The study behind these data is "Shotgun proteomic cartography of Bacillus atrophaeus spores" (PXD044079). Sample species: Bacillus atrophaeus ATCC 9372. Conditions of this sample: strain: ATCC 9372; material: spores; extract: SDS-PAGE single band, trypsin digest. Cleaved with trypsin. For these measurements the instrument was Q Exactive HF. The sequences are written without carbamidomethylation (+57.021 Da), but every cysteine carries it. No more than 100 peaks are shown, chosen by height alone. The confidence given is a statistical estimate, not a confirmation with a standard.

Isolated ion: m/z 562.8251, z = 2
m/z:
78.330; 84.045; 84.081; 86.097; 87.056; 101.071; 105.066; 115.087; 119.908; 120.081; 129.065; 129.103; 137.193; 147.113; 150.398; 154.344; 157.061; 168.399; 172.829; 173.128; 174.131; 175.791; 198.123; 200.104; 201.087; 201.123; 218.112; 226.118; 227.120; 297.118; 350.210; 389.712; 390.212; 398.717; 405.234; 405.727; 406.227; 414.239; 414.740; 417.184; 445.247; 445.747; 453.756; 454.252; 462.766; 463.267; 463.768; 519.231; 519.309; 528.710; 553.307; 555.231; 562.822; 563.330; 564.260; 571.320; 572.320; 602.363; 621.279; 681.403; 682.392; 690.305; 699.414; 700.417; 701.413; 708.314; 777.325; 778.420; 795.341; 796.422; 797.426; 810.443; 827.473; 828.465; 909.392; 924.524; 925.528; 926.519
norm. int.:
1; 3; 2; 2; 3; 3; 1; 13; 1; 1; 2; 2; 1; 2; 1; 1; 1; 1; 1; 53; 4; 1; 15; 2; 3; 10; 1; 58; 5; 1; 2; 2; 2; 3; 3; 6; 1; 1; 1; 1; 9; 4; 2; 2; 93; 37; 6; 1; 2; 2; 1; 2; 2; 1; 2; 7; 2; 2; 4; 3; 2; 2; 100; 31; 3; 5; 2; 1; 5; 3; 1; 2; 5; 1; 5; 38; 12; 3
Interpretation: SIPQPIRGEK - high, 99%
Modifications: none | Chemical formula: C49H85N15O15 | Source protein: Oxalate decarboxylase (BATR1942_14555, A0ABN3ZFJ5) | Residues: 6-15 | Taxon: Bacillus atrophaeus | Residues the ladder does not order: I6-E9
Ions assigned: 84.045 (imm E-H2O); 84.081 (imm K-NH3); 86.097 (imm L/I); 101.071 (imm Q); 129.103 (y1-H2O); 147.113 (y1); 173.128 (a2); 174.131 (a2 iso1); 198.123 (internal PQ-CO); 201.123 (b2); 226.118 (internal PQ); 227.120 (internal PQ iso1); 350.210 (y6^2+); 405.234 (y7-H2O^2+); 405.727 (y7-NH3^2+); 406.227 (y7-NH3^2+ iso1); 414.239 (y7^2+); 414.740 (y7^2+ iso1); 453.756 (y8-H2O^2+); 454.252 (y8-NH3^2+); 462.766 (y8^2+); 463.267 (y8^2+ iso1); 463.768 (y8^2+ iso2); 519.309 (y9^2+); 553.307 (internal PIRGE); 562.822 (p^2+); 602.363 (y5); 681.403 (y6-H2O); 682.392 (y6-NH3); 699.414 (y6); 700.417 (y6 iso1); 810.443 (y7-NH3); 827.473 (y7); 924.524 (y8); 925.528 (y8 iso1)
Apparently also in the isolation window: MREFGSSNQA (2+, m/z 563.75): 218.112 (y2); 564.260 (b4); 621.279 (b5); 708.314 (b6); 795.341 (b7); 909.392 (b8)